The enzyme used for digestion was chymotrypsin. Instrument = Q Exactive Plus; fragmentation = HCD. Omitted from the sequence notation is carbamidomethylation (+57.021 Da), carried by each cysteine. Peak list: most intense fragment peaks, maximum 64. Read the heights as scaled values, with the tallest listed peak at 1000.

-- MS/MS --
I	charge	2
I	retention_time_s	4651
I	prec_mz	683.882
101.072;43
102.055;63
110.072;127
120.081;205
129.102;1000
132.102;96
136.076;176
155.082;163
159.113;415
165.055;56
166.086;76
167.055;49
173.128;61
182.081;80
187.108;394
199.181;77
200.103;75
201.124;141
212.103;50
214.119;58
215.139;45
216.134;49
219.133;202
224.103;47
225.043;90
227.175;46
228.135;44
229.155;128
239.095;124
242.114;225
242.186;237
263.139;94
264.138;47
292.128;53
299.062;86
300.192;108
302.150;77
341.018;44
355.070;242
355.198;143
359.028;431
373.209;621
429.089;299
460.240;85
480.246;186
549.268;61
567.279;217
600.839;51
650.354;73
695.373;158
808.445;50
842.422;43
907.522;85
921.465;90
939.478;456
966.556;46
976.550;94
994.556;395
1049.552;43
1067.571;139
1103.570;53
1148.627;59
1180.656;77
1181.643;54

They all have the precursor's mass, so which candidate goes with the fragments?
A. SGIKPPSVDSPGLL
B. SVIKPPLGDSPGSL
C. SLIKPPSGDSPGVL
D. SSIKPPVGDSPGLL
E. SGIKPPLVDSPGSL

B fits best.

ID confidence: firm, 99%
Ion assignments:
mz,ion
132.102,y1
159.113,a2
187.108,b2
201.124,y2-H2O
219.133,y2
224.103,internal-SPG-H2O
242.114,internal-SPG
300.192,b3
355.198,y4-H2O
373.209,y4
460.240,y5
480.246,internal-PPLGD
567.279,internal-PPLGDS
842.422,y9
907.522,b9
921.465,y10-H2O
939.478,y10
966.556,a10
976.550,b10-H2O
994.556,b10
1049.552,y11-H2O
1067.571,y11
1148.627,b12
1180.656,y12